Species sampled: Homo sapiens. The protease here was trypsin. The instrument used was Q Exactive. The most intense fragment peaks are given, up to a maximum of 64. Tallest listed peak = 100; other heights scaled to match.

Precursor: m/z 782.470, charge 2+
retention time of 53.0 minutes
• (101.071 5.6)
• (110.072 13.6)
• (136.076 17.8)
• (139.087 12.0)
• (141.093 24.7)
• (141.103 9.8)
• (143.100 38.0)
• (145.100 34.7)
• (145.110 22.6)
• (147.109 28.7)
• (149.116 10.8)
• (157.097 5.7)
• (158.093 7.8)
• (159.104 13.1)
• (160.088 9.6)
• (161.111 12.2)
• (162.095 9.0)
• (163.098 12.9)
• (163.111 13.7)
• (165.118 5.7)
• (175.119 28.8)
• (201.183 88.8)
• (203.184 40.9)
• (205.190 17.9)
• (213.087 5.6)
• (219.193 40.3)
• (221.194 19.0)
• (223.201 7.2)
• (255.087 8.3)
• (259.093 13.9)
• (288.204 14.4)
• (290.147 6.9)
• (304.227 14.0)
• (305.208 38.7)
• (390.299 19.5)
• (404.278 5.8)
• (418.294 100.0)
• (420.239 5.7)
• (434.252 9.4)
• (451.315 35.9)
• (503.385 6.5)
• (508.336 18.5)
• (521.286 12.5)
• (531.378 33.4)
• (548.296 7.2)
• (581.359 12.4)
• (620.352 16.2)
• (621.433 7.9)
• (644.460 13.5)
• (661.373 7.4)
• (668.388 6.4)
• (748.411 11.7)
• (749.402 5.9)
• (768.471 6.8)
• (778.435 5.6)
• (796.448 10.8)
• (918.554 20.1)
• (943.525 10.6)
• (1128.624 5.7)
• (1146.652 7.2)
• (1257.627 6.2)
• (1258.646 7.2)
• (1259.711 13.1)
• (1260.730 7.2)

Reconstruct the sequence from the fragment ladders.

For the precursor at m/z 782.470 in charge state 2+, the neutral mass is 1562.925 Da.

y ladder, read from the C-terminal end, beginning with water plus a proton (19.018):
y1 451.315: +432.297 = K(+304.21)
y2 508.336: +57.021 = G
y3 621.433: +113.097 = L/I
y? 1146.652: +525.219 = residues not identified by this step
From the final y ion to the full peptide (MH+): 417.28 = L/I with the terminal +304.21

For the b series, read from the N-terminus and start from a proton (1.007):
b1 418.294: +417.287 = L/I with the terminal +304.21
b2 581.359: +163.065 = Y
b3 668.388: +87.029 = S
b4 796.448: +128.060 = Q
b5 943.525: +147.077 = F
From the final b ion to the full peptide (MH+, water subtracted): 602.40 = residues not identified by this step

Match = (+304.21)-LYSQFLGK(+304.21), mass (calc.) = 1562.928 Da. Note that the steps do not separate L from I.

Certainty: 99%
Peaks accounted for: 451.315: y1, 508.336: y2, 621.433: y3, 1146.652: y7, 418.294: b1, 581.359: b2, 668.388: b3, 796.448: b4, 943.525: b5, 1128.624: y7-H2O, 778.435: b4-H2O, 390.299: a1, 101.071: Imm-Q, 136.076: Imm-Y